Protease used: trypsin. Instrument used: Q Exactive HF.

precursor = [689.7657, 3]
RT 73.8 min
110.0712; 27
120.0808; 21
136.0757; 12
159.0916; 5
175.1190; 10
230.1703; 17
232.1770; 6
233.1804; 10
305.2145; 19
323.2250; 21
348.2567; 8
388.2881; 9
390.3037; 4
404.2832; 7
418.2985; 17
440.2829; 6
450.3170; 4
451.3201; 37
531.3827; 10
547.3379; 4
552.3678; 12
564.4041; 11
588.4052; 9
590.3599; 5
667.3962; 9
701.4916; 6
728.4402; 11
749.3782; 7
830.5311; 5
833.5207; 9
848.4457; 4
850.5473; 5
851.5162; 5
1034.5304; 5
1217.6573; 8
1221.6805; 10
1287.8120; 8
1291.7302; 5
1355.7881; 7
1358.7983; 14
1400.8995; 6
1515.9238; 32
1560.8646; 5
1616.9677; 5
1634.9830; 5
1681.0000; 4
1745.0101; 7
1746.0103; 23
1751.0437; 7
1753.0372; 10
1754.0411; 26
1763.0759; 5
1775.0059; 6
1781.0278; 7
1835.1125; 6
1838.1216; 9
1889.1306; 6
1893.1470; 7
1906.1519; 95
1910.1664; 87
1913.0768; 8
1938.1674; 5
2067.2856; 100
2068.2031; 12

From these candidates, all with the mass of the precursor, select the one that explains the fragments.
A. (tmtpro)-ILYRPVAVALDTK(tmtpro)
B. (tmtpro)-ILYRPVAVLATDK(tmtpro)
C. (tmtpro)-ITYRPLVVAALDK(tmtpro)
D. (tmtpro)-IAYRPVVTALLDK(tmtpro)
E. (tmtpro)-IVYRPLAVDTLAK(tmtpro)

It is A, (tmtpro)-ILYRPVAVALDTK(tmtpro). Matched b and y ion counts: 11 for A, 8 for B, 3 for C, 3 for D and 4 for E.

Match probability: 0.99
Peak assignments: 451.3201 y1, 552.3678 y2, 667.3962 y3, 851.5162 y5, 418.2985 b1, 531.3827 b2, 850.5473 b4, 1287.8120 b9, 1400.8995 b10, 1515.9238 b11, 1616.9677 b12, 833.5207 b4-NH3, 390.3037 a1, 2067.2856 prec, 136.0757 immonium Y, 305.2145 cleaved tag